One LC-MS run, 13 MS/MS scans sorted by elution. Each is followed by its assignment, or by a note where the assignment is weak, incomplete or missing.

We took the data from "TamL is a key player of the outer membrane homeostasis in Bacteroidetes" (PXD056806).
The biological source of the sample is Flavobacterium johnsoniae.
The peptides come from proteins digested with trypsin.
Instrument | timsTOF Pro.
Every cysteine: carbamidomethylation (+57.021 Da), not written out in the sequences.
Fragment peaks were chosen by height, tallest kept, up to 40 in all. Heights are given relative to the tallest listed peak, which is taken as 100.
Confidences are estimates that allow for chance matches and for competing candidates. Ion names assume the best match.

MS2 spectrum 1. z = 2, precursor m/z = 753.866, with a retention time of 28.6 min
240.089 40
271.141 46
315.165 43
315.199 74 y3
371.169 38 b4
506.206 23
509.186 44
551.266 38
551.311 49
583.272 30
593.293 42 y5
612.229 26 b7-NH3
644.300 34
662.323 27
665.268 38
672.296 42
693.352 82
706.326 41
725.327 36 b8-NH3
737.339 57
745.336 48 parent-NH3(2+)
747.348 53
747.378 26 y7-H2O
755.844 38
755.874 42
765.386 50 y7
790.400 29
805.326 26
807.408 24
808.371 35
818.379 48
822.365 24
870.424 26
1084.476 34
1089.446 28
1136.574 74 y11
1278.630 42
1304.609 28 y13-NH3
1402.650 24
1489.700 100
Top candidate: NAANNGSIATYDPAK
Estimated probability: 0.90
Mods: none
Theoretical neutral mass: 1505.7110 Da
Backbone bonds with an ion: 4 of 14
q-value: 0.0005

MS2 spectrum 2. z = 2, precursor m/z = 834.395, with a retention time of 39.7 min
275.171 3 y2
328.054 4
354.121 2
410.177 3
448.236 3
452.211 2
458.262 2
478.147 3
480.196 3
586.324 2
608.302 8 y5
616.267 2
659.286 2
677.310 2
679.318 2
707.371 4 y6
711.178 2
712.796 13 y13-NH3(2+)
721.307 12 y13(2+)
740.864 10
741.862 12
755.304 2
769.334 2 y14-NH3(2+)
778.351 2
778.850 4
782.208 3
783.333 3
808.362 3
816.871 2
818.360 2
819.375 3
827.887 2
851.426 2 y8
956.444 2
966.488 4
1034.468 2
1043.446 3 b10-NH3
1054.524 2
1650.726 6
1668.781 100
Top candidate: LICDNSNGSVDAFQK
Estimated probability: 0.90
Mods: only the fixed ones
Theoretical neutral mass: 1666.7621 Da
Backbone bonds with an ion: 5 of 14
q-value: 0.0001

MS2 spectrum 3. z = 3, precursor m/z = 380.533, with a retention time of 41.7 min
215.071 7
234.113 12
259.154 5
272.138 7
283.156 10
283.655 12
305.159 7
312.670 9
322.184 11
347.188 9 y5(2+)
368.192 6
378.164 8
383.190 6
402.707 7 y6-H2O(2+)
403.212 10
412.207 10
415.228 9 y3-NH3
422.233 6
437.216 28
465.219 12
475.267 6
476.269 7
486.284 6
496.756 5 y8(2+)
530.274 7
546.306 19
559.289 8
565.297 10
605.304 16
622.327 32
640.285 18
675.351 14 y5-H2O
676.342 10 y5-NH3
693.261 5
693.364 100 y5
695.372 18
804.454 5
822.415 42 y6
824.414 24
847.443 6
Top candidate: FGIENFREK
Estimated probability: 0.90
Mods: none
Theoretical neutral mass: 1138.5771 Da
Backbone bonds with an ion: 3 of 8
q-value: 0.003

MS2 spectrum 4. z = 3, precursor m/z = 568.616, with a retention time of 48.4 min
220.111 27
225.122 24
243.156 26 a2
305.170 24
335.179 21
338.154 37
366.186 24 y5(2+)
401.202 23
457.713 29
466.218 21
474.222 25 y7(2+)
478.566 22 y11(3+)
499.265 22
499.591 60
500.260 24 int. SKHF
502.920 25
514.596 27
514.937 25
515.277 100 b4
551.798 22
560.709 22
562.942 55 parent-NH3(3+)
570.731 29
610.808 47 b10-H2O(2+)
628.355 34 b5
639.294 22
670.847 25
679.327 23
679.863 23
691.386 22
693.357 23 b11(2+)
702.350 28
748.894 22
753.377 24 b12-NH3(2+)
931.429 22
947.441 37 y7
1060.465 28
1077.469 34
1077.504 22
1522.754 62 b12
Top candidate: RNPFIEESKHFHY
Estimated probability: 0.99
Mods: none
Theoretical neutral mass: 1702.8216 Da
Backbone bonds with an ion: 7 of 12
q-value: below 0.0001

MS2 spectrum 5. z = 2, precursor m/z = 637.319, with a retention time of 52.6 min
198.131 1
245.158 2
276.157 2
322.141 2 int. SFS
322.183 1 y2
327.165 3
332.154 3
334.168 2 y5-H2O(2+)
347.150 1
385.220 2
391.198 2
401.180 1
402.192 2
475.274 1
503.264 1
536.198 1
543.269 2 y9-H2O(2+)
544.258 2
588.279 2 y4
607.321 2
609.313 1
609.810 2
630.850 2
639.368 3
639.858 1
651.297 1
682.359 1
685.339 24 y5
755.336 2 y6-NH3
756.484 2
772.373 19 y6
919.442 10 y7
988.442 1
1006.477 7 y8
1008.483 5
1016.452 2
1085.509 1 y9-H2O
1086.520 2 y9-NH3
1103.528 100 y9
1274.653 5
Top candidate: GIPSFSPEHFR
Estimated probability: 0.99
Mods: none
Theoretical neutral mass: 1272.6251 Da
Backbone bonds with an ion: 7 of 10
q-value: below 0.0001

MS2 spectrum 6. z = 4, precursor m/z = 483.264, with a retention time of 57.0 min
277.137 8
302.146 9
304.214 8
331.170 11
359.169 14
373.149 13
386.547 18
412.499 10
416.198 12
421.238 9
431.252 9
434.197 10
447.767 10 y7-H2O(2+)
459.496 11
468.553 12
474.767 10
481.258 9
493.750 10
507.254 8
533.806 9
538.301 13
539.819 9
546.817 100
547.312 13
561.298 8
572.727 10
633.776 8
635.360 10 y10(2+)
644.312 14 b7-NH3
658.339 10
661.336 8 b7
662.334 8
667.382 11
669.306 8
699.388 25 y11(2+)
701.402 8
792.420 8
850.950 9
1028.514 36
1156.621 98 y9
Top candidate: VGGATFQIPM[Oxidation]QIRPDRK
Estimated probability: 0.60
Competing matches: another sequence or form (prob. 0.40)

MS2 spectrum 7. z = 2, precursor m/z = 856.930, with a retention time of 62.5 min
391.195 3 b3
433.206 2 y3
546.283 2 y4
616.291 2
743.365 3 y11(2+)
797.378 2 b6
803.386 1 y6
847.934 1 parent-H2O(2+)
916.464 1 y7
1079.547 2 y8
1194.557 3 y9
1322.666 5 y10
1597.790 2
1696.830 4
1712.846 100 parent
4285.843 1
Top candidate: NIYKDYIQEIEER
Estimated probability: 0.99
Mods: none
Theoretical neutral mass: 1711.8417 Da
Backbone bonds with an ion: 8 of 12
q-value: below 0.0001

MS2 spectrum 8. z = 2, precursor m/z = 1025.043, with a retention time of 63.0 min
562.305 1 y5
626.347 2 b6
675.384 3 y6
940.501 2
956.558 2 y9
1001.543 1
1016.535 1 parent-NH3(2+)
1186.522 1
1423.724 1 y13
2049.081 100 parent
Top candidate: LGQVVEHESNPAILGMINK
Estimated probability: 0.60
Competing matches: another sequence or form (prob. 0.40)

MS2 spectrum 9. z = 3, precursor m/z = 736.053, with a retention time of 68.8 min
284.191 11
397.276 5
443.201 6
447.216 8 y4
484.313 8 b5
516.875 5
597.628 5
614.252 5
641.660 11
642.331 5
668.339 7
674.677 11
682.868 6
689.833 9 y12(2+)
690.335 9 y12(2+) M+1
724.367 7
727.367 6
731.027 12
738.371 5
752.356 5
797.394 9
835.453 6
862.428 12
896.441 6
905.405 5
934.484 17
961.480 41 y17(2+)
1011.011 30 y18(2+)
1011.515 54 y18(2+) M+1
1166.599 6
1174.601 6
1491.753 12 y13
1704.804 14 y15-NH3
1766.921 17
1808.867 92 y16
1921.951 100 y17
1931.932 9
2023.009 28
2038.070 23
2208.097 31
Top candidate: AIVLSETLDQANDKFLANDK with an M+1 precursor
Estimated probability: 0.90
Mods: none
Theoretical neutral mass: 2204.1325 Da
Backbone bonds with an ion: 7 of 19

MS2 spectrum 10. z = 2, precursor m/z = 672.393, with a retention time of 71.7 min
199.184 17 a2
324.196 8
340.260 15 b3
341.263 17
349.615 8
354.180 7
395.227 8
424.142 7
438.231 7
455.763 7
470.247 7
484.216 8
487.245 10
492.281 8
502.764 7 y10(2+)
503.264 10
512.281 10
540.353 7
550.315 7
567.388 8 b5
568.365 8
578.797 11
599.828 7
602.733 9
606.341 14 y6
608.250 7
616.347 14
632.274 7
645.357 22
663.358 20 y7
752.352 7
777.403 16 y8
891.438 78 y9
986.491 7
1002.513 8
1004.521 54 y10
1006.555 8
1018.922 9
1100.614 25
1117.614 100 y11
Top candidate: IILINNGGGGIFR
Estimated probability: 0.99
Mods: none
Theoretical neutral mass: 1342.7721 Da
Backbone bonds with an ion: 6 of 12
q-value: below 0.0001

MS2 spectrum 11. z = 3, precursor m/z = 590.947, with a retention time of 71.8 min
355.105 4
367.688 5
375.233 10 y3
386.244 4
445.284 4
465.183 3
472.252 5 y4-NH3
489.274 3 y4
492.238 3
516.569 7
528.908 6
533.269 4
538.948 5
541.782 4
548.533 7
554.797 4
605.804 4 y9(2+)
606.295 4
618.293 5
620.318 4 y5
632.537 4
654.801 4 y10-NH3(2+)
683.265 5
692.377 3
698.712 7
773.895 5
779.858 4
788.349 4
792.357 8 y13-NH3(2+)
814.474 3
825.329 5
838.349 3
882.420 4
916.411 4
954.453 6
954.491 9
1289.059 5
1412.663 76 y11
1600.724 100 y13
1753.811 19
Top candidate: GIGMSDEKWFMNLSR
Estimated probability: 0.90
Mods: none
Theoretical neutral mass: 1769.8229 Da
Backbone bonds with an ion: 6 of 14
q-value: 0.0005

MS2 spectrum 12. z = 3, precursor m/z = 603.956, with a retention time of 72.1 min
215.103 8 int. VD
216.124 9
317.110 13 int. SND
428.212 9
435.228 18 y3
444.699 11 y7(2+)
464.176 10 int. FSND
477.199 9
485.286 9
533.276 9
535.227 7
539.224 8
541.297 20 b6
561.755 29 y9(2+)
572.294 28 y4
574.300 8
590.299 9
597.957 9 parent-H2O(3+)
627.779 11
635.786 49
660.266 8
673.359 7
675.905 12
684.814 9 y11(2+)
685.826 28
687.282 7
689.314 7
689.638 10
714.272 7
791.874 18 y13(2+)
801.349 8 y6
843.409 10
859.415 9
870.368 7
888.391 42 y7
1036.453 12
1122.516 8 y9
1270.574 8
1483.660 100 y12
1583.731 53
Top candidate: GGIVDVFSFSNDHPYR
Estimated probability: 0.99
Mods: none
Theoretical neutral mass: 1808.8482 Da
Backbone bonds with an ion: 9 of 15
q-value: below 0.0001

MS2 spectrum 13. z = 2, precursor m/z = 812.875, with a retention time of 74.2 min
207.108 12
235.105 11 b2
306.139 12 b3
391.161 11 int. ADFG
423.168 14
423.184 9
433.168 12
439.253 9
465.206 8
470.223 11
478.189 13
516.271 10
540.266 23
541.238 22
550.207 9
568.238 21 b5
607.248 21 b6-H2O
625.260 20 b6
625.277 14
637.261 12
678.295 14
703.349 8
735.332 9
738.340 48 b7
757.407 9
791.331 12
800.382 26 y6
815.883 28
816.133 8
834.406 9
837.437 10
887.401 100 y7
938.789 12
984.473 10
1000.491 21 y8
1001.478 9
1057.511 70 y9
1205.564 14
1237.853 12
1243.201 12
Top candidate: SFADFGISFNNYSR
Estimated probability: 0.90
Mods: none
Theoretical neutral mass: 1623.7318 Da
Backbone bonds with an ion: 6 of 13
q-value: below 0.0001